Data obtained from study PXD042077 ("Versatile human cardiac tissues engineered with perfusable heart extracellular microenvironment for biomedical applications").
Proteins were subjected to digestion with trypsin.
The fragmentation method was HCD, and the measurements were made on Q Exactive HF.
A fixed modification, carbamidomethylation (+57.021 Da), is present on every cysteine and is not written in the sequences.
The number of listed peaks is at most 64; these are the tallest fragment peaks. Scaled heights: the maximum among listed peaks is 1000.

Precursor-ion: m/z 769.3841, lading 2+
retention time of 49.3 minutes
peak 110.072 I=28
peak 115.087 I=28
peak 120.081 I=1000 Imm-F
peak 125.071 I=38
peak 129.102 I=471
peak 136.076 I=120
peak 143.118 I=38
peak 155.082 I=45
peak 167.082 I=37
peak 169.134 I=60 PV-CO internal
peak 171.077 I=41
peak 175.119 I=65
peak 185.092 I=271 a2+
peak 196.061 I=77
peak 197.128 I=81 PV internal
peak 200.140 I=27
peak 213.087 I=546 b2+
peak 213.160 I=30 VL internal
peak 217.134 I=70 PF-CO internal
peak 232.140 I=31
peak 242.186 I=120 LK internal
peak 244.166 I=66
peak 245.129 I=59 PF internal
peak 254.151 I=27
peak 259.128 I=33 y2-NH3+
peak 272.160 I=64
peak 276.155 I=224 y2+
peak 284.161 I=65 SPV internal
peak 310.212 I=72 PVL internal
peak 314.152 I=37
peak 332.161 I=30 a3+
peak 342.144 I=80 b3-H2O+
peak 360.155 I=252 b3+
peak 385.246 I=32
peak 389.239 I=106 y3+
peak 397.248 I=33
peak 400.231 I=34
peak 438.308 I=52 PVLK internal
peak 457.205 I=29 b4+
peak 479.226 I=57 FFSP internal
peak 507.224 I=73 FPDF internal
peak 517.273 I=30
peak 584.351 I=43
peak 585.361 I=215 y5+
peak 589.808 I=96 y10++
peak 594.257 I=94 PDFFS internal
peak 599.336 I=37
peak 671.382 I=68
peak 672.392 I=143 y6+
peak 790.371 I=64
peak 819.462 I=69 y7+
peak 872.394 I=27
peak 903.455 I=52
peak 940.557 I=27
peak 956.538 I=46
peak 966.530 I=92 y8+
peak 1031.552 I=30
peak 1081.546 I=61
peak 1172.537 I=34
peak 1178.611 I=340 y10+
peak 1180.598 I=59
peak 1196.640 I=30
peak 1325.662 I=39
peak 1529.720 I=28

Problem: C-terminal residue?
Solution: Glutamate (E).

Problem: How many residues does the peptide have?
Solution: The peptide is 13 residues long.

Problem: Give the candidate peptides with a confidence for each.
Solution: DPFPDFFSPVLKE - 0.99